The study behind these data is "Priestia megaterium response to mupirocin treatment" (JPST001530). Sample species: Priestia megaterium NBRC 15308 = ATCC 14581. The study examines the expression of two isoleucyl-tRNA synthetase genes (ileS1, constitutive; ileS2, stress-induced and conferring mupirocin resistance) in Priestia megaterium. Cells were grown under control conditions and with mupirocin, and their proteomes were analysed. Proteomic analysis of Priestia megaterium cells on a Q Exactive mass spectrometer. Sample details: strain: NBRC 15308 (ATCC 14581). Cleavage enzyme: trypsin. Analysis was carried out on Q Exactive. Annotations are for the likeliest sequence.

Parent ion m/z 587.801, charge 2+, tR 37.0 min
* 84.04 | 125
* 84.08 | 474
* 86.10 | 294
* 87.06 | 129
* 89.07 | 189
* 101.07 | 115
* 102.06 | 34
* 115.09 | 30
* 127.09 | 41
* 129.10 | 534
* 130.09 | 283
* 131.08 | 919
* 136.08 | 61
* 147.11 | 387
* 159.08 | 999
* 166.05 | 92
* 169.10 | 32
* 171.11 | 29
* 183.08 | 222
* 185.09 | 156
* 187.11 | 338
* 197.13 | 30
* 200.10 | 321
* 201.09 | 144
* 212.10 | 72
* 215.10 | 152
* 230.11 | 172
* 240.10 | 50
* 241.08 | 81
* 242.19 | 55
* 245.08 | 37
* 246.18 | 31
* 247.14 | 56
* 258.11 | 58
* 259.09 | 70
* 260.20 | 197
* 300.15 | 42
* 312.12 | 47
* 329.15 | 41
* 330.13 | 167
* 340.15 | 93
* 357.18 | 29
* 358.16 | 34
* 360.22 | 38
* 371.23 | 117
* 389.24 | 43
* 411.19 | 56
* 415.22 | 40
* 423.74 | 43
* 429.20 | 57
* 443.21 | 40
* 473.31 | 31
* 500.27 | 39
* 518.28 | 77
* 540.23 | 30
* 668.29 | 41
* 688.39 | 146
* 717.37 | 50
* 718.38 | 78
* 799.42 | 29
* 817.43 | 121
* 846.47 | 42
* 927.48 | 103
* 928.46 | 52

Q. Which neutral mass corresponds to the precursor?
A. The neutral mass is 1173.587 Da, from (m/z − 1.00728) × 2.

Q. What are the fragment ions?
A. 147.11 -> y1, 260.20 -> y2, 389.24 -> y3, 518.28 -> y4, 688.39 -> y6, 817.43 -> y7, 159.08 -> b2, 230.11 -> b3, 129.10 -> y1-H2O, 130.09 -> y1-NH3, 242.19 -> y2-H2O, 371.23 -> y3-H2O, 500.27 -> y4-H2O, 799.42 -> y7-H2O, 927.48 -> y8-H2O, 928.46 -> y8-NH3, 212.10 -> b3-H2O, 131.08 -> a2, 171.11 -> internal-VA, 183.08 -> internal-AE-H2O, 200.10 -> internal-AQ, 201.09 -> internal-AE, 240.10 -> internal-QE-H2O, 241.08 -> internal-EE-H2O, 258.11 -> internal-QE, 259.09 -> internal-EE, 300.15 -> internal-EVA, 312.12 -> internal-AEE-H2O, 329.15 -> internal-AQE, 330.13 -> internal-AEE, 357.18 -> internal-QEV, 429.20 -> internal-EVAE, 443.21 -> internal-AEEI, 84.04 -> imm. E-H2O, 84.08 -> imm. K-NH3, 86.10 -> imm. L/I, 101.07 -> imm. Q, 102.06 -> imm. E

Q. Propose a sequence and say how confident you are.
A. SAAQEVAEEIK [confident]

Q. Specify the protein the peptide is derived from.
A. Enoyl-[acyl-carrier-protein] reductase [NADPH] (fabL, A0A0B6AY38), residues 39 to 49.

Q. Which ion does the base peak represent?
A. Ion b2 is the peak at m/z 159.08: the first 2 residues (SA), charge 1+.